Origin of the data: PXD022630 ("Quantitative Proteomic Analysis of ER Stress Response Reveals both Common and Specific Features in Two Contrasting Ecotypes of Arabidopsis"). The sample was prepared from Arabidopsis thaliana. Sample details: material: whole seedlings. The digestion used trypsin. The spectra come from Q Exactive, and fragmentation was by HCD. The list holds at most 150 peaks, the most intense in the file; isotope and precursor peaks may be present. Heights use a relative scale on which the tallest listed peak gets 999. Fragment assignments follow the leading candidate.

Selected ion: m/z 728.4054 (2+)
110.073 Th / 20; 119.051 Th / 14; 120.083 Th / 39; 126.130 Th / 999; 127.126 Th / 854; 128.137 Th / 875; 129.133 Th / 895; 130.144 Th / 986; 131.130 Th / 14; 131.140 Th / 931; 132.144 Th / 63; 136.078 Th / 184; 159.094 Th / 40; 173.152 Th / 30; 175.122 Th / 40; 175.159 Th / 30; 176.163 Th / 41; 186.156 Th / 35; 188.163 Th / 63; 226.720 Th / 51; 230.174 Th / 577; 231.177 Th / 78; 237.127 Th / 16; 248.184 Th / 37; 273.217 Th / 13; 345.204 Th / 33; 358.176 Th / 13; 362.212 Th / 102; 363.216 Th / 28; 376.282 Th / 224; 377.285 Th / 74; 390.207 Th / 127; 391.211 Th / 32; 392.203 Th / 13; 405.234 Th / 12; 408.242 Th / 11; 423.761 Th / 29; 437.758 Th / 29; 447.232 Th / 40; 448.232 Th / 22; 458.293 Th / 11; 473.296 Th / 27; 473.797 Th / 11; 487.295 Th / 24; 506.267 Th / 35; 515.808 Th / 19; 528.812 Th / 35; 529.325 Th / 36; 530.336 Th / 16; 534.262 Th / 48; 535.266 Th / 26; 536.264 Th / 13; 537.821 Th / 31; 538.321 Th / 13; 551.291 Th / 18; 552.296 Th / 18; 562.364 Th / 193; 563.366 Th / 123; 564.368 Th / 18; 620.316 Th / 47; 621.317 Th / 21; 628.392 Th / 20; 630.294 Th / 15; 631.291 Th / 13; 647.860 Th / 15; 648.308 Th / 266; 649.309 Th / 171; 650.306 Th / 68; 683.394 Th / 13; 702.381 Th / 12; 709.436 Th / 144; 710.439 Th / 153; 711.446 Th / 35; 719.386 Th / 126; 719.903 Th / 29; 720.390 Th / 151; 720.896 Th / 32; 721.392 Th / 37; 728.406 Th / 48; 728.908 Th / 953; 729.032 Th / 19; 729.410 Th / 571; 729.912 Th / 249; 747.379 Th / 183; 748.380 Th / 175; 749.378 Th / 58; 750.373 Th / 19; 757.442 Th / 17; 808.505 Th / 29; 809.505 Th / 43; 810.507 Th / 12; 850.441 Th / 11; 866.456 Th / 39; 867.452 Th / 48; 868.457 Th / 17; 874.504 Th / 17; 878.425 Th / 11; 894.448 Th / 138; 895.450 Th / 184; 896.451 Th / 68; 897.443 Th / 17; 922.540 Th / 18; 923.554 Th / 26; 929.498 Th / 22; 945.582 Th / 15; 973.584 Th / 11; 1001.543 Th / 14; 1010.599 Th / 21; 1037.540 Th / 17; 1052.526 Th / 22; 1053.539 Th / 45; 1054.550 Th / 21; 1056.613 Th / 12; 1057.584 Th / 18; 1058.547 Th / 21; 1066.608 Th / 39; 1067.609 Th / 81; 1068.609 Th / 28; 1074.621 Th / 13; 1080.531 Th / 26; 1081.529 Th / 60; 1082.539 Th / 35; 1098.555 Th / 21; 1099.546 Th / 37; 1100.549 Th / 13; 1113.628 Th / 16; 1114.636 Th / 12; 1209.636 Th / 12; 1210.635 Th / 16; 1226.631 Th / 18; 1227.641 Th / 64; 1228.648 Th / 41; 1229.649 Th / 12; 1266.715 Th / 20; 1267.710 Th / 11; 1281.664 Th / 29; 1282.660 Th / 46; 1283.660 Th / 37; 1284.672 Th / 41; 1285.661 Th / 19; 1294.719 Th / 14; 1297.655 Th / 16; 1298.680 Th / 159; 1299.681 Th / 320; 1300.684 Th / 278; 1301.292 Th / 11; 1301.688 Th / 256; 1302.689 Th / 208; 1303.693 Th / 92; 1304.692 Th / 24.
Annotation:
376.28  y1+
562.36  y2+
709.44  y3+
808.51  y4+
1066.61  y7+
390.21  b1+
447.23  b2+
534.26  b3+
648.31  b4+
747.38  b5+
894.45  b6+
1080.53  b7+
630.29  b4-H2O+
362.21  a1+
506.27  a3+
620.32  a4+
719.39  a5+
866.46  a6+
1052.53  a7+
728.41  precursor++
358.18  int(GSNV)
448.23  int(SNVF)
120.08  imm(F)
159.09  imm(W)
230.17  cleaved tag
126.13  reporter ion
127.13  reporter ion
128.14  reporter ion
129.13  reporter ion
130.14  reporter ion
131.14  reporter ion
132.14  reporter ion iso1
231.18  cleaved tag iso1
363.22  a1+ iso1
377.29  y1+ iso1
391.21  b1+ iso1
535.27  b3+ iso1
536.26  b3+ iso2
563.37  y2+ iso1
564.37  y2+ iso2
621.32  a4+ iso1
649.31  b4+ iso1
650.31  b4+ iso2
748.38  b5+ iso1
749.38  b5+ iso2
750.37  b5+ iso3
Peptide call: [TMT6plex]-C[Carbamidomethyl]GSNVFWK[TMT6plex] [99%]
Molecular formula: C61[13C]8H104N14[15N]2O16S; Calculated monoisotopic mass: 1454.7746 Da; Matched intensity: 60%; Source protein: Photosystem I reaction center subunit N, chloroplastic (PSAN, P49107); Residues: 163-170; Taxon: Arabidopsis thaliana; Order taken from the database: none